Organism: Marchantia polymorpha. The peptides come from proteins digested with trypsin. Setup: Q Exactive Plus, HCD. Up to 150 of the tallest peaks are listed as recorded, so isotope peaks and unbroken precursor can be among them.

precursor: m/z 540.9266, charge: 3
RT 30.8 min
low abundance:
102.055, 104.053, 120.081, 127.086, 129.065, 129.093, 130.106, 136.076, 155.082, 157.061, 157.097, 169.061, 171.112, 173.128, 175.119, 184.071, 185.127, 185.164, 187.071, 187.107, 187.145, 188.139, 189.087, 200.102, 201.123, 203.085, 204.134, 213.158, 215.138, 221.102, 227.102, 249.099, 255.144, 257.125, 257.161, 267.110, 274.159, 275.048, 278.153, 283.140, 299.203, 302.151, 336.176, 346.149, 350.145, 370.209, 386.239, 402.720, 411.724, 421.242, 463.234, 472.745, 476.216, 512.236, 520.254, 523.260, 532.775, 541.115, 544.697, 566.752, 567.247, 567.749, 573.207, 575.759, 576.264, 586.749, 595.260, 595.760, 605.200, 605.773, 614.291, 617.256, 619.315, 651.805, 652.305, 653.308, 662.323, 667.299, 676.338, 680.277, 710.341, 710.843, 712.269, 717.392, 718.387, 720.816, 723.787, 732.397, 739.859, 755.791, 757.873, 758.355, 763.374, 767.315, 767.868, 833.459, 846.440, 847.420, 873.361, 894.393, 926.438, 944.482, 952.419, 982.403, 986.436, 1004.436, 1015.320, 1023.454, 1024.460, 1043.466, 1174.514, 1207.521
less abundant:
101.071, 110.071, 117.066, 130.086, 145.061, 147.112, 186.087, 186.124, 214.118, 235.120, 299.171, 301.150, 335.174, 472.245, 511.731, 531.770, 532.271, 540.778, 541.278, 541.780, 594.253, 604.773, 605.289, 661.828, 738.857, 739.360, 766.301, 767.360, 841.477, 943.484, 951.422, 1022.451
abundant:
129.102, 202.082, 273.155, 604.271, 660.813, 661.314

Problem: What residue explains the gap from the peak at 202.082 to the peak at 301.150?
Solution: The difference is 99.068, which corresponds to valine (V), residue mass 99.068.

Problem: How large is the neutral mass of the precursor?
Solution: Mass (neutral) 1619.758 Da, computed as (m/z − 1.00728) × 3.

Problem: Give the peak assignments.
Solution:
m/z 147.112: y1
m/z 278.153: y2
m/z 335.174: y3
m/z 594.253: y6
m/z 766.301: y8
m/z 894.393: y9
m/z 951.422: y10
m/z 476.216: y10^2
m/z 1022.451: y11
m/z 511.731: y11^2
m/z 575.759: y12^2
m/z 1207.521: y13
m/z 604.271: y13^2
m/z 660.813: y14^2
m/z 710.341: y15^2
m/z 738.857: y16^2
m/z 767.360: y17^2
m/z 145.061: b2
m/z 202.082: b3
m/z 301.150: b4
m/z 129.102: y1-H2O
m/z 130.086: y1-NH3
m/z 1004.436: y11-H2O
m/z 566.752: y12-H2O^2
m/z 567.247: y12-NH3^2
m/z 651.805: y14-H2O^2
m/z 758.355: y17-H2O^2
m/z 184.071: b3-H2O
m/z 283.140: b4-H2O
m/z 117.066: a2
m/z 273.155: a4
m/z 129.065: internal-AG
m/z 157.097: internal-GV
m/z 171.112: internal-LG
m/z 185.164: internal-VL-CO
m/z 186.087: internal-GQ
m/z 186.124: internal-GK
m/z 200.102: internal-QA
m/z 213.158: internal-VL
m/z 214.118: internal-GGV
m/z 257.125: internal-GQA
m/z 257.161: internal-AGK
m/z 299.171: internal-LGQ
m/z 370.209: internal-LGQA
m/z 101.071: imm. Q
m/z 104.053: imm. M
m/z 130.106: y1-H2O isotope
m/z 203.085: b3 isotope
m/z 274.159: a4 isotope
m/z 302.151: b4 isotope
m/z 336.176: y3 isotope
m/z 512.236: y11^2 isotope
m/z 567.749: y12-NH3^2 isotope
m/z 576.264: y12^2 isotope
m/z 595.260: y6 isotope
m/z 604.773: y13^2 isotope
m/z 652.305: y14-H2O^2 isotope
m/z 661.314: y14^2 isotope
m/z 710.843: y15^2 isotope
m/z 739.360: y16^2 isotope
m/z 739.859: y16^2 2nd isotope
m/z 767.868: y17^2 isotope
m/z 952.419: y10 isotope
m/z 1023.454: y11 isotope
m/z 1024.460: y11 2nd isotope

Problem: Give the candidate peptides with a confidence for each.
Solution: SGGVLGQAGKGDGSDGMK 0.99

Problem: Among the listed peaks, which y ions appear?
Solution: y1, y2, y3, y6, y8, y9, y10, y11, y12, y13, y14, y15, y16 and y17.

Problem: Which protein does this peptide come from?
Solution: RRM domain-containing protein (AXG93_17s1010, A0A176VI22), residues 378 to 395 (not unique: other genes encoding it, 1).

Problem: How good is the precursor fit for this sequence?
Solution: Compared with the calculated m/z (540.9264), the error amounts to +0.4 ppm.

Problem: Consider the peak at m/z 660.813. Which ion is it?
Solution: Peak m/z 660.813 -> y14^2: the last 14 residues (LGQAGKGDGSDGMK), charge 2+.